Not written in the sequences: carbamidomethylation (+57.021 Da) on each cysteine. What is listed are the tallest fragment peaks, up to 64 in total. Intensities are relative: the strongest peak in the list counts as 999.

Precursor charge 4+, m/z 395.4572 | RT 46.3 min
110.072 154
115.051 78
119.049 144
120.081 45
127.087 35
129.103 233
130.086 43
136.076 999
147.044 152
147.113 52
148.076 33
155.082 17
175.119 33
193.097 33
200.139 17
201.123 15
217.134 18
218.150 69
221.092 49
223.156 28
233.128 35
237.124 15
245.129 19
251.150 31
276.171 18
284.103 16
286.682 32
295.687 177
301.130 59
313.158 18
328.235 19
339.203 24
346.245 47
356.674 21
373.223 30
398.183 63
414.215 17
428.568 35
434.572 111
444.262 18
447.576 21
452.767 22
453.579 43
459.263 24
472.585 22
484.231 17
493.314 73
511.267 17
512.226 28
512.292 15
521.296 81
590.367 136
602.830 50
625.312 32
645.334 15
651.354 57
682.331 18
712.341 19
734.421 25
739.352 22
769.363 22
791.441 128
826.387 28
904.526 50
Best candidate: YGGPYHIGGSPFKAK - confident
Theoretical neutral mass: 1577.7991 Da; Precursor error: +0.4 ppm; Bond coverage: 14 of 14; Neutral mass: 1577.800 Da
Explained peaks: y_1 = 147.11, y_2 = 218.15, y_3 = 346.25, y_4 = 493.31, y_5 = 590.37, y_5^2+ = 295.69, y_6^2+ = 339.20, y_7 = 734.42, y_8 = 791.44, y_9 = 904.53, y_9^2+ = 452.77, y_10^2+ = 521.30, y_11^2+ = 602.83, y_12^2+ = 651.35, y_12^3+ = 434.57, y_13^3+ = 453.58, y_14^3+ = 472.59, b_2 = 221.09, y_1-H2O = 129.10, y_1-NH3 = 130.09, y_2-H2O = 200.14, y_2-NH3 = 201.12, y_3-H2O = 328.24, y_10-H2O^2+ = 512.29, a_2 = 193.10, internal GG = 115.05, internal GP-CO = 127.09, internal GP = 155.08, internal PF-CO = 217.13, internal HI-CO = 223.16, internal PF = 245.13, internal HI = 251.15, internal FK = 276.17, internal YH = 301.13, internal PFK = 373.22, internal PYH = 398.18, internal YHI = 414.22, internal PFKA = 444.26, internal PYHI = 511.27, internal PYHIGG = 625.31, immonium H = 110.07, immonium F = 120.08, immonium Y = 136.08

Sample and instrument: The biological material was derived from Homo sapiens. The sample: strain: K562; material: cytoplasmic fraction; extract: total protein; method: nanoLC-MS/MS Q Exactive Plus, data-dependent; fraction: unfractionated. Peptides were produced with trypsin as the protease. Fragmentation mode: HCD.